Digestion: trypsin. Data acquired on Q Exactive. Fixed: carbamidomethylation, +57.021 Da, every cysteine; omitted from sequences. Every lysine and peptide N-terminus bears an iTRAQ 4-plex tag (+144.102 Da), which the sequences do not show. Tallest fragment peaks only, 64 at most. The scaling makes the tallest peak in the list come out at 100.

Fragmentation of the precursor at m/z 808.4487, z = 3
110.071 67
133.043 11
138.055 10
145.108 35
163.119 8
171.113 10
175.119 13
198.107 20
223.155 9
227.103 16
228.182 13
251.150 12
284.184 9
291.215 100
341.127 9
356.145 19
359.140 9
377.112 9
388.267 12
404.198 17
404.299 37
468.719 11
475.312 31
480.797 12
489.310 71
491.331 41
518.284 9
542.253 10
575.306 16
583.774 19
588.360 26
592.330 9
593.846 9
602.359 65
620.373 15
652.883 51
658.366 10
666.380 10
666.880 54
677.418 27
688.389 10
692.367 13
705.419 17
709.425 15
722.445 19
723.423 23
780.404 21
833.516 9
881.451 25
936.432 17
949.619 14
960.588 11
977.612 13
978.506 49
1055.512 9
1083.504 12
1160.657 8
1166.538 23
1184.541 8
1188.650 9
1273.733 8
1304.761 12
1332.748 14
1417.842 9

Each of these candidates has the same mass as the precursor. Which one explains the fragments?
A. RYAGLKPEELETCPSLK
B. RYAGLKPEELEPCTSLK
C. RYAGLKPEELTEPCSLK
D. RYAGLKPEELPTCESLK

Option D, RYAGLKPEELPTCESLK. Matches (b and y ions) = 12 for A, 12 for B, 12 for C and 15 for D.

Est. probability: 0.99
Fragment assignments: 133.043 (imm. C(cam)), 145.108 (whole tag), 171.113 (internal-GL), 227.103 (internal-PE), 291.215 (y1), 341.127 (internal-PTC-H2O), 356.145 (internal-PEE), 359.140 (internal-PTC), 377.112 (internal-CES), 404.299 (y2), 480.797 (b6-NH3^2), 489.310 (b6^2), 491.331 (y3), 518.284 (b3-NH3), 575.306 (b4-NH3), 592.330 (b4), 593.846 (b8-NH3^2), 602.359 (b8^2), 620.373 (y4), 658.366 (b9-NH3^2), 666.880 (b9^2), 677.418 (a5), 688.389 (b5-NH3), 705.419 (b5), 723.423 (b10^2), 780.404 (y5), 881.451 (y6), 949.619 (a6), 960.588 (b6-NH3), 977.612 (b6), 978.506 (y7), 1304.761 (a9), 1332.748 (b9)